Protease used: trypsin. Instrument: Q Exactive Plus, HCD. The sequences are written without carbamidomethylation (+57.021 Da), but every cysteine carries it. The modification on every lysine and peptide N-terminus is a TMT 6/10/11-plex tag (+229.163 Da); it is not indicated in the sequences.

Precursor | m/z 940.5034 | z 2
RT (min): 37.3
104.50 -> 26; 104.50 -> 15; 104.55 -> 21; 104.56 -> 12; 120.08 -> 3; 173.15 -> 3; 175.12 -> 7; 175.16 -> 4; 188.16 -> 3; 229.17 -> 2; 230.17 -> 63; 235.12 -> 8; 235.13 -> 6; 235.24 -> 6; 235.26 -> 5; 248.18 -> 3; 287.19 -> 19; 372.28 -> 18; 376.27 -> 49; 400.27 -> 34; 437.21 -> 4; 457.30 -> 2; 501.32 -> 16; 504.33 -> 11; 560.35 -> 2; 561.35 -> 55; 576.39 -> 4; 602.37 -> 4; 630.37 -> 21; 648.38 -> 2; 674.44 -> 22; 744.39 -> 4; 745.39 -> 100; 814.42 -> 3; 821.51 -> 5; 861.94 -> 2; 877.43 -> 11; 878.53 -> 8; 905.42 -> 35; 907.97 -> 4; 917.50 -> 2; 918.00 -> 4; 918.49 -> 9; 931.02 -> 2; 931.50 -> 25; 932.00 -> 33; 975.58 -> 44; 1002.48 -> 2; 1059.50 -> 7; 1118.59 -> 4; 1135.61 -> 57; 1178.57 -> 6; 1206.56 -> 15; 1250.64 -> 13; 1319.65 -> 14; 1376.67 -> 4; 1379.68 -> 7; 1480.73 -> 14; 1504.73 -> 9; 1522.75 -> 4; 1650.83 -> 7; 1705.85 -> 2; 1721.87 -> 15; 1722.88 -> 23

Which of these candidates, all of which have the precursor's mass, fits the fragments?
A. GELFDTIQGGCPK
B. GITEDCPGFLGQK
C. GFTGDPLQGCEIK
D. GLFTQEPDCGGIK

B, i.e. GITEDCPGFLGQK. Matched ions (b and y): 3 for A, 23 for B, 4 for C and 6 for D.

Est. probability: 0.99
Identified fragments: 745.39 -> b5, 230.17 -> whole tag, 1135.61 -> y8, 561.35 -> y3, 376.27 -> y1, 975.58 -> y7, 905.42 -> b6, 400.27 -> b2, 932.00 -> parent-17^2+, 931.50 -> parent-18^2+, 674.44 -> y4, 630.37 -> b4, 287.19 -> b1, 372.28 -> a2, 501.32 -> b3, 1206.56 -> b9, 1319.65 -> b10, 1480.73 -> y11, 1250.64 -> y9, 504.33 -> y2, 877.43 -> a6, 1504.73 -> b12, 878.53 -> y6, 1379.68 -> y10, 1059.50 -> b8, 1178.57 -> a9, 821.51 -> y5, 602.37 -> a4, 1376.67 -> b11, 1118.59 -> y8-17, 120.08 -> imm. F, 1002.48 -> b7